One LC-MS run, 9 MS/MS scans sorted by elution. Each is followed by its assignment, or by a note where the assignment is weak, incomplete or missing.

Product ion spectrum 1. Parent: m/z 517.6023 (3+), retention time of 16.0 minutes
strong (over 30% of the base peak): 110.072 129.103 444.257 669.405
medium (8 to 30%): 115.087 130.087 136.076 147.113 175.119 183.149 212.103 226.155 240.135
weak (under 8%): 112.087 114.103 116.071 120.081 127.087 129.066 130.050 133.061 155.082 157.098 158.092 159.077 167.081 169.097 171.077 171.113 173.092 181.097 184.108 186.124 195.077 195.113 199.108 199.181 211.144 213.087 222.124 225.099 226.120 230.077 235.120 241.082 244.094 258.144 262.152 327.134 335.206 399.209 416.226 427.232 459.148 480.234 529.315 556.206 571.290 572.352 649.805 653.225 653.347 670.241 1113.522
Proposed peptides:
1) IPNDNDNVPKPTAR 90%
Chemical formula: C65H107N21O23 | Error: +0.1 ppm | Explained intensity: 25% | Observed mass: 1549.785 Da | Order taken from the database: I1-P2, N3-V8, P11-A13
Labelled peaks: 112.087 is immonium R-NH3, 158.092 is y1-NH3, 175.119 is y1, 183.149 is a2, 211.144 is b2, 335.206 is y6^2+, 427.232 is y4-NH3, 444.257 is y4, 459.148 is internal-NDND, 572.352 is y5, 669.405 is y6, 670.241 is internal-PNDNDN

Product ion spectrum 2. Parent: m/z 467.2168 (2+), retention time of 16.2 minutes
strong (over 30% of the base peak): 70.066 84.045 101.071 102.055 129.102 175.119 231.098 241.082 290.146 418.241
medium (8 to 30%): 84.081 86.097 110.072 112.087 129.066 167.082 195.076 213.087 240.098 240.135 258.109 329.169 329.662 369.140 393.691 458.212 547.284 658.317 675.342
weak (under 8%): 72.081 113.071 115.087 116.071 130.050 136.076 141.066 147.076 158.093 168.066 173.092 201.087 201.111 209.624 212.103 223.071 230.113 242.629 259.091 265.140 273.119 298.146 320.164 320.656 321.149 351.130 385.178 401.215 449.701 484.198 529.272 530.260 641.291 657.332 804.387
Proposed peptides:
1) EEQEKDR 99%
Chemical formula: C36H60N12O17 | Error: -1.0 ppm | Explained intensity: 69% | Observed mass: 932.419 Da | Order taken from the database: none
Labelled peaks: 84.045 is immonium E-H2O, 84.081 is immonium K-NH3, 101.071 is immonium Q, 102.055 is a1, 112.087 is immonium R-NH3, 158.093 is y1-NH3, 175.119 is y1, 230.113 is internal-EQ-CO, 231.098 is a2, 240.098 is internal-EQ-H2O, 241.082 is b2-H2O, 258.109 is internal-EQ, 259.091 is b2, 265.140 is y4-H2O^2+, 273.119 is y2-NH3, 290.146 is y2, 329.169 is y5-H2O^2+, 329.662 is y5-NH3^2+, 369.140 is b3-H2O, 393.691 is y6-H2O^2+, 401.215 is y3-NH3, 418.241 is y3, 458.212 is prec-H2O^2+, 529.272 is y4-H2O, 530.260 is y4-NH3, 547.284 is y4, 657.332 is y5-H2O, 658.317 is y5-NH3, 675.342 is y5, 804.387 is y6

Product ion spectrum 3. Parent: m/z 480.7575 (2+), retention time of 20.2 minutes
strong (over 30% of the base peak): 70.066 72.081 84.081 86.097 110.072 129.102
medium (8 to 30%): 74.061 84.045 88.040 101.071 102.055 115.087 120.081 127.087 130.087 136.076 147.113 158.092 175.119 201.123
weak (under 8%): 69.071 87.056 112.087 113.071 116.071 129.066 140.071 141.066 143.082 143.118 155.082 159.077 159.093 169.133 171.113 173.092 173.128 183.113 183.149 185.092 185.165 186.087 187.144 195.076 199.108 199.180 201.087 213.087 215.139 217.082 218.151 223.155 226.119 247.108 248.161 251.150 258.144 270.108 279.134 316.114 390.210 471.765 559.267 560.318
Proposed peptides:
1) ETGLGLTNR 80%
Observed mass: 959.500 Da
Labelled peaks: 74.061 is immonium T, 84.045 is immonium E-H2O, 86.097 is immonium L/I, 87.056 is immonium N, 102.055 is a1, 112.087 is immonium R-NH3, 158.092 is y1-NH3, 175.119 is y1, 213.087 is b2-H2O, 270.108 is b3-H2O, 390.210 is y3, 560.318 is y5

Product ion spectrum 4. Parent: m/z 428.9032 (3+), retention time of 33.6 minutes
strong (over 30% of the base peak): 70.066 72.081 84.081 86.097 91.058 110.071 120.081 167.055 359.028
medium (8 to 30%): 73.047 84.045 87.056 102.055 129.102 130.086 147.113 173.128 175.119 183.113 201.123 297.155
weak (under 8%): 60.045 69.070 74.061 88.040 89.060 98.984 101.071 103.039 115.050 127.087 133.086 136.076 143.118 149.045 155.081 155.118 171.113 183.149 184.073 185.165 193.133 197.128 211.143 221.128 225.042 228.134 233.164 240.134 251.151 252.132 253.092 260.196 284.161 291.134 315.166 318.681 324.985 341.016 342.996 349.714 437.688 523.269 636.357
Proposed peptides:
1) NPLFDHTTVLK 80%
Observed mass: 1283.688 Da
Labelled peaks: 70.066 is immonium P, 72.081 is immonium V, 74.061 is y1^2+, 84.081 is immonium K-NH3, 86.097 is immonium L/I, 87.056 is a1, 88.040 is immonium D, 110.071 is immonium H, 120.081 is immonium F, 129.102 is y1-H2O, 130.086 is y1-NH3, 147.113 is y1, 260.196 is y2, 349.714 is y6^2+

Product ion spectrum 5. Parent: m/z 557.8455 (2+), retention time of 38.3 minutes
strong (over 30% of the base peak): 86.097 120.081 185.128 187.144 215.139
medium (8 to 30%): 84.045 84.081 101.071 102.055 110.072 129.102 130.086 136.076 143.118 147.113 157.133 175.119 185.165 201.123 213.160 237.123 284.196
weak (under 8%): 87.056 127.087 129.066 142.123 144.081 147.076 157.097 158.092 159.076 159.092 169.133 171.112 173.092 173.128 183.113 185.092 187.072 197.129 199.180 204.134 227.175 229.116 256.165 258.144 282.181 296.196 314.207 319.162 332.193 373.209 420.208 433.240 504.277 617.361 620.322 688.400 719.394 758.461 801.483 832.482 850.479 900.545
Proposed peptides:
1) TIVLALATGQK 99%
Chemical formula: C50H91N13O15 | Error: +0.6 ppm | Explained intensity: 53% | Observed mass: 1113.676 Da | Order taken from the database: T1-I2, G9-Q10
Labelled peaks: 84.045 is immonium Q-NH3, 84.081 is immonium K-NH3, 86.097 is immonium L/I, 101.071 is immonium Q, 129.102 is y1-H2O, 130.086 is y1-NH3, 147.113 is y1, 187.144 is a2, 197.129 is b2-H2O, 215.139 is b2, 256.165 is internal-ALA, 258.144 is y2-NH3, 284.196 is internal-VLA, 296.196 is b3-H2O, 314.207 is b3, 332.193 is y3, 433.240 is y4, 504.277 is y5, 617.361 is y6, 688.400 is y7, 801.483 is y8, 900.545 is y9

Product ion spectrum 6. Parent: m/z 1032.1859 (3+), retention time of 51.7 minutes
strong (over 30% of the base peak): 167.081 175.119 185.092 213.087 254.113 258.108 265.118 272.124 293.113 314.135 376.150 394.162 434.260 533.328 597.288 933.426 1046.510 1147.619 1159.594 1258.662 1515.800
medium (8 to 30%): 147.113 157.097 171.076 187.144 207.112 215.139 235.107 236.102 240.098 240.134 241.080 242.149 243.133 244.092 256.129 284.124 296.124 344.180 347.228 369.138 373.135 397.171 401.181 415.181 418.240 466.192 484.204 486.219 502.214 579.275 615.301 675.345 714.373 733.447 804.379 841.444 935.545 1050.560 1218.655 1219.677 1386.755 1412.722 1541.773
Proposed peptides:
1) VKDQELQQEATTSPSSFAPDTTSIVSSIK 90%
Chemical formula: C132H216N34O51 | Error: +0.2 ppm | Explained intensity: 14% | Observed mass: 3093.536 Da | Order taken from the database: V1-Q7, Q8-F17, S23-I24, S27-I28
Labelled peaks: 147.113 is y1, 347.228 is y3, 434.260 is y4, 533.328 is y5, 733.447 is y7, 841.444 is b7, 935.545 is y9, 1050.560 is y10, 1147.619 is y11, 1218.655 is y12

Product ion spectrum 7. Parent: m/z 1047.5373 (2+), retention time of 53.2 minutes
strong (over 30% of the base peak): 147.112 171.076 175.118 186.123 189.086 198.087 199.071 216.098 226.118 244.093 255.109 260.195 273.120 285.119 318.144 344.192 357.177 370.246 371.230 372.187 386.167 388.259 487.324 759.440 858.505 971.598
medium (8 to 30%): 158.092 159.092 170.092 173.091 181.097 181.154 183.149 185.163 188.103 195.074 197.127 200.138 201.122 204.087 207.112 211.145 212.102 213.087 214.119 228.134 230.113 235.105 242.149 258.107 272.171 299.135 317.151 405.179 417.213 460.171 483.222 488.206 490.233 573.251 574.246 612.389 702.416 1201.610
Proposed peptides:
1) TSQSFSENELLVGTNVQLK 99%
Chemical formula: C90H148N24O33 | Error: -1.9 ppm | Explained intensity: 43% | Observed mass: 2093.060 Da | Order taken from the database: T1-S2, S4-L10, T14-N15
Labelled peaks: 147.112 is y1, 171.076 is b2-H2O, 189.086 is b2, 255.109 is internal-GTN-H2O, 260.195 is y2, 273.120 is internal-GTN, 299.135 is b3-H2O, 317.151 is b3, 357.177 is internal-NEL, 370.246 is y3-H2O, 371.230 is y3-NH3, 372.187 is internal-VGTN, 386.167 is b4-H2O, 388.259 is y3, 460.171 is internal-SENE, 487.324 is y4, 702.416 is y6, 759.440 is y7, 858.505 is y8, 971.598 is y9

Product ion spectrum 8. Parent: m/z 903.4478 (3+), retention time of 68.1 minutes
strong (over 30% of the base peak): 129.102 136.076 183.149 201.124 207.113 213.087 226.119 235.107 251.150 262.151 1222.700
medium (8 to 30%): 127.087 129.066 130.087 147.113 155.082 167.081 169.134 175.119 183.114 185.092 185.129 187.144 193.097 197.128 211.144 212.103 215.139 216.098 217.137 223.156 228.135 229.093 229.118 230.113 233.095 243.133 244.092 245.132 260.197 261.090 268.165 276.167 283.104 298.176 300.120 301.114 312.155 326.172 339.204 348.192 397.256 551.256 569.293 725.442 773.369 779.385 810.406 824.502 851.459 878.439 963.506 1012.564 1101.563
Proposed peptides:
1) YALMEMGYDSPDLPIGMVTNLHLK 90%
Chemical formula: C121H190N28O36S3 | Error: +5.8 ppm | Explained intensity: 36% | Observed mass: 2707.322 Da | Order taken from the database: Y1-A2, M4-L13, P14-I15, G16-M17, V18-L21
Labelled peaks: 129.102 is y1-H2O, 130.087 is y1-NH3, 136.076 is immonium Y, 147.113 is y1, 207.113 is a2, 235.107 is b2, 260.197 is y2, 268.165 is internal-PIG, 300.120 is internal-DSP, 326.172 is internal-PDL, 348.192 is b3, 397.256 is y3, 824.502 is y7, 1012.564 is y9, 1222.700 is y11

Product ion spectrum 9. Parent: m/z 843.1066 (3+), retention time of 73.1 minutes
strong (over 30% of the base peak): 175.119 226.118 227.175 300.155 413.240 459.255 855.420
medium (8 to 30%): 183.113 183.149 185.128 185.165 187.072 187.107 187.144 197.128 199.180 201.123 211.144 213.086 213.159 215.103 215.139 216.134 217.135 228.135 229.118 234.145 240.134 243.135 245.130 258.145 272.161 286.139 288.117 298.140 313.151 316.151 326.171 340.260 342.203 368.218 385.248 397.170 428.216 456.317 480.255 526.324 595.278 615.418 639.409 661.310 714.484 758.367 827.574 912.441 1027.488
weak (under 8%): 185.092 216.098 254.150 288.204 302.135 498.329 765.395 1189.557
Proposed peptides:
1) ADLLILLSDVDGLYNGPPSDPQSK 99%
Chemical formula: C112H179N27O39 | Error: +5.0 ppm | Explained intensity: 50% | Observed mass: 2526.298 Da | Order taken from the database: A1-D2, L7-L13, Y14-N15, S19-D20, P21-Q22, S23-K24
Labelled peaks: 187.072 is b2, 216.134 is y2-H2O, 234.145 is y2, 272.161 is a3, 286.139 is internal-DGL, 298.140 is internal-LSD-H2O, 300.155 is b3, 302.135 is internal-SDV, 313.151 is internal-PQS, 316.151 is internal-LSD, 340.260 is internal-LLI, 342.203 is internal-DLL, 385.248 is a4, 397.170 is internal-PPSD, 413.240 is b4, 428.216 is y8^2+, 459.255 is y4, 498.329 is a5, 526.324 is b5, 595.278 is y11^2+, 639.409 is b6, 661.310 is y6, 758.367 is y7, 855.420 is y8, 912.441 is y9, 1189.557 is y11

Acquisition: The sample was digested using trypsin. Which fragmentation method? HCD.